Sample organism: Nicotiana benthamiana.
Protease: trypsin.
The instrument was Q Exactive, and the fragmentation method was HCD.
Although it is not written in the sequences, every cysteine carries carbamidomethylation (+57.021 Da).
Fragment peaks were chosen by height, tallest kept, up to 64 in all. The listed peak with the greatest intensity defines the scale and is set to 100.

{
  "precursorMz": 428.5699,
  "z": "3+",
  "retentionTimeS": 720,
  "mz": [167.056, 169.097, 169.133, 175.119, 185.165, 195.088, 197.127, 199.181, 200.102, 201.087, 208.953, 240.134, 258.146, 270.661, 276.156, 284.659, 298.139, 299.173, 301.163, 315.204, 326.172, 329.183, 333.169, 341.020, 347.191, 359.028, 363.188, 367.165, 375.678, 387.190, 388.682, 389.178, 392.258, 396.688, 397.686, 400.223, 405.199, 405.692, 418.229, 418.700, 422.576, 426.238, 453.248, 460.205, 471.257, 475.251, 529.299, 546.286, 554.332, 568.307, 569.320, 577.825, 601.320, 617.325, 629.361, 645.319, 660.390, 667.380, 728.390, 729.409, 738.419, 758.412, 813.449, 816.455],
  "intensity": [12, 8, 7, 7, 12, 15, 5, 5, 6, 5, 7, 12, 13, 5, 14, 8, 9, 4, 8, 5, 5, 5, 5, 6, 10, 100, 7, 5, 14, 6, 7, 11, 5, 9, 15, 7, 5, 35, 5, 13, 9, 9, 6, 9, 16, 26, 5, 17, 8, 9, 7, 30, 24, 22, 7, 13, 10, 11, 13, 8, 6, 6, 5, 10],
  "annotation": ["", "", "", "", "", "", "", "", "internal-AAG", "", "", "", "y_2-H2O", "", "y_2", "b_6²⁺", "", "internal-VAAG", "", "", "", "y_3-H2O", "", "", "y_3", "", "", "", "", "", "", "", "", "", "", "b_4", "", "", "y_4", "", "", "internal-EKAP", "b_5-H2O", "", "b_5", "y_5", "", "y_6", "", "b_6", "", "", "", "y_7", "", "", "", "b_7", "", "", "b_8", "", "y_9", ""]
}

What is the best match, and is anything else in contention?
AAEKAPVAAGAAEK
Probability correct: 0.99

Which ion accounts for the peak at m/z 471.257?
The peak at m/z 471.257 belongs to b_5, i.e. the first 5 residues (AAEKA), charge 1+.